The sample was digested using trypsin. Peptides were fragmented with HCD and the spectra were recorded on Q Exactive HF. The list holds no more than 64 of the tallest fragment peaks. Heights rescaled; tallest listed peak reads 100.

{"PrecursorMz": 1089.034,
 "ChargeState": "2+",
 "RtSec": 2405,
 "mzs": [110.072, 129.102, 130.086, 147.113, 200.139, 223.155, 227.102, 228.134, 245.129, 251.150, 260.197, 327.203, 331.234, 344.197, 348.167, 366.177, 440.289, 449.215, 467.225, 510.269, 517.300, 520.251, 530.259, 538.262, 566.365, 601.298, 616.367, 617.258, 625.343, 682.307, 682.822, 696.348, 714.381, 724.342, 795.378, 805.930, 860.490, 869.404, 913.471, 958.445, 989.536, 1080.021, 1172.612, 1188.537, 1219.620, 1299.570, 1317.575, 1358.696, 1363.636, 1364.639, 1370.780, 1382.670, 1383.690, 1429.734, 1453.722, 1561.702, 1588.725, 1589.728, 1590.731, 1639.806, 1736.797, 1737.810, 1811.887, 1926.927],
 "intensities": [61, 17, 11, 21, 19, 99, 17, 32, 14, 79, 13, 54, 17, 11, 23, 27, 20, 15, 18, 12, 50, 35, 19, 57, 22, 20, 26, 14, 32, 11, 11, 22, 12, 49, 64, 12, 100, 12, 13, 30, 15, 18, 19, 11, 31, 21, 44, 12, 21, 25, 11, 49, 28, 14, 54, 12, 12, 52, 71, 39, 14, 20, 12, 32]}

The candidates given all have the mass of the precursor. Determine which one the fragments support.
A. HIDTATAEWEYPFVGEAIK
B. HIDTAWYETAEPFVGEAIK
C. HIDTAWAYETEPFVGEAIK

Option C.

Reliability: near certain, 99%
Labelled peaks:
y1: 147.113
y2: 260.197
y3: 331.234
y5: 517.300
y6: 616.367
y8: 860.490
y9: 989.536
y11: 1219.620
y13: 1453.722
y14: 1639.806
y16: 1811.887
y17: 1926.927
b2: 251.150
b3: 366.177
b4: 467.225
b5: 538.262
b6: 724.342
b7: 795.378
b8: 958.445
b10: 1188.537
b11: 1317.575
b13: 1561.702
y1-H2O: 129.102
y1-NH3: 130.086
b3-H2O: 348.167
b4-H2O: 449.215
b5-H2O: 520.251
b11-H2O: 1299.570
a2: 223.155
a5: 510.269
a6: 696.348
precursor-H2O^2: 1080.021
int. EP: 227.102
int. PF: 245.129
int. PFV: 344.197
int. PFVGE: 530.259
int. PFVGEA: 601.298
H immonium: 110.072